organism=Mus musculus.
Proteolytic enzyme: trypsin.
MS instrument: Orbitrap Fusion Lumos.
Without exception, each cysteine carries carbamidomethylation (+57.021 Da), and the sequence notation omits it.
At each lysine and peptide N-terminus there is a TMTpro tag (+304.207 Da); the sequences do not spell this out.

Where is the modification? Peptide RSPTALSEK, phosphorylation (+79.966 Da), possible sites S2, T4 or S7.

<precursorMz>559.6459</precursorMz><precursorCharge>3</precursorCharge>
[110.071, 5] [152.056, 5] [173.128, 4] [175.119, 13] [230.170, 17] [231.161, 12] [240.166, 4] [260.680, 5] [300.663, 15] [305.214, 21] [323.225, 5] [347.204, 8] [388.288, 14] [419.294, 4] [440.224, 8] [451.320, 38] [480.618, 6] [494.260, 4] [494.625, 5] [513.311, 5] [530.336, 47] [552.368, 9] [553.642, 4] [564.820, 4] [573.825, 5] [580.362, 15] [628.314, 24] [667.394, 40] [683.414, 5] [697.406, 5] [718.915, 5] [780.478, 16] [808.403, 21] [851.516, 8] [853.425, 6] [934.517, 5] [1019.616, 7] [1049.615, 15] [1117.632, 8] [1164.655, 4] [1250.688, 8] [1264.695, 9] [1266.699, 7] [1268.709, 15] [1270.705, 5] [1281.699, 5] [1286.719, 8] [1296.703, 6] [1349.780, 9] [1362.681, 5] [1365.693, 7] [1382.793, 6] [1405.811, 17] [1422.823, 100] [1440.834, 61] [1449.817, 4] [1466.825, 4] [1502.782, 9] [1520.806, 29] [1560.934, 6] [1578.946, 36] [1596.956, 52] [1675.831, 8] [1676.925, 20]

b2 at 628.314 and y7 at 1049.615: consistent with S2, not with T4. The assignment to S2 agrees with b2 at 628.314, y3 at 667.394 and y4 at 780.478, while the assignment to S7 does not. Site: S2. Peptide: RS[Phospho]PTALSEK.

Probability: 99%
Labelled peaks: y1 = 451.320, y2 = 580.362, y3 = 667.394, y4 = 780.478, y5 = 851.516, y7 = 1049.615, b1(2+) = 231.161, b2 = 628.314, b2-H3PO4 = 530.336, b4-H2O = 808.403, b5-H2O(2+) = 440.224, b8-H3PO4(2+) = 564.820, precursor-H2O(3+) = 553.642, precursor = 1676.925, whole tag = 305.214